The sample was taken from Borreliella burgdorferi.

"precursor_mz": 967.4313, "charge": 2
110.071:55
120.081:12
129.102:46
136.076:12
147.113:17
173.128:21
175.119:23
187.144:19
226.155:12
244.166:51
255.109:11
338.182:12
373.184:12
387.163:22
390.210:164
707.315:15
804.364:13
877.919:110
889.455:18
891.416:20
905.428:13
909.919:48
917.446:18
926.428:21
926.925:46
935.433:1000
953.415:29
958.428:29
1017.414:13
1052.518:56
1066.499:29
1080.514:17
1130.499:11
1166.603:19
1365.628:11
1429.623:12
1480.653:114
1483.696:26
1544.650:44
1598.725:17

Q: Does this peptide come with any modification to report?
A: Yes, the following: oxidation on M10.

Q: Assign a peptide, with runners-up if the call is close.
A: DRDGFNVIYM[+15.9949]MADSGAR (90%) / DRDGFNVIYMM[+15.9949]ADSGAR (5%)
Localization is not certain.

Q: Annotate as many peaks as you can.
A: 120.081 (imm(F)), 136.076 (imm(Y)), 175.119 (y(1)), 255.109 (b(2)-NH3), 373.184 (y(4)-NH3), 387.163 (b(3)), 390.210 (y(4)), 707.315 (y(7)), 804.364 (b(7)), 877.919 (y(16)-CH4SO++), 889.455 (a(8)), 909.919 (y(16)++), 917.446 (b(8)), 935.433 (prec-CH4SO++), 953.415 (y(9)-CH4SO), 958.428 (prec-H2O++), 1017.414 (y(9)), 1052.518 (a(9)), 1066.499 (y(10)-CH4SO), 1080.514 (b(9)), 1130.499 (y(10)), 1365.628 (b(12)-CH4SO), 1429.623 (b(12)), 1480.653 (b(13)-CH4SO), 1483.696 (y(14)-CH4SO), 1544.650 (b(13)), 1598.725 (y(15)-CH4SO)

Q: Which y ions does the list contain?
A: y1, y4, y7, y9, y10 and y16.

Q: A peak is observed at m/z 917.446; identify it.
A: That peak, m/z 917.446, is b(8): the first 8 residues (DRDGFNVI), charge 1+.